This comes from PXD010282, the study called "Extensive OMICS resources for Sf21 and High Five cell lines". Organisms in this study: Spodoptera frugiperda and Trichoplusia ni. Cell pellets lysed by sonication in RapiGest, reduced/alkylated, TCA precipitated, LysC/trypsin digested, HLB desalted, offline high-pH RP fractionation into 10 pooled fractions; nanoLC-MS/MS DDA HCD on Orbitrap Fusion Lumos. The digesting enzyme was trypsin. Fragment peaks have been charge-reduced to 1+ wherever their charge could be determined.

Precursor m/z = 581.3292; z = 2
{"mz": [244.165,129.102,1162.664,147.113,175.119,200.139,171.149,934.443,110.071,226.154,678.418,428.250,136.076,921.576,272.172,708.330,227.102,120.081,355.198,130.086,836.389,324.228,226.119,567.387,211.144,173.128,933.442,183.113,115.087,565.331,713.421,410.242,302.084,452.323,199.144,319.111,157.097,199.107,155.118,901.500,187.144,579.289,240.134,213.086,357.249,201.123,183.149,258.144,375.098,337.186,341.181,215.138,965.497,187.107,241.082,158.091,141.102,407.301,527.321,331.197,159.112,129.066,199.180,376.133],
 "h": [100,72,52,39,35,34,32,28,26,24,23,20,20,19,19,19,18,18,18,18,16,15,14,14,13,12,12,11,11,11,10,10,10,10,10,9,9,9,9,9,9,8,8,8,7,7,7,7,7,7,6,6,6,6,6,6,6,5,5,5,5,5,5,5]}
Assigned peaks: {"y1": 147.113, "y2": 244.165, "y3": 357.249, "y5": 567.387, "y8": 921.576, "b2": 241.082, "y1-H2O": 129.102, "y1-NH3": 130.086, "y2-H2O": 226.154, "y4-H2O": 452.323, "a2": 213.086, "int. PIL": 324.228, "int. PEK-H2O": 337.186, "int. PEK": 355.198, "int. PEKPI": 565.331, "int. PEKPIL": 678.418}
Possible peptides:
* [Gln->pyro-Glu]-QEPEKPILPK - firm, 99%
Mods: cyclisation to pyroglutamate on the N-terminus
Calculated mass: 1160.6441 Da
Share of listed intensity explained: 38%
Bonds covered: 5 of 9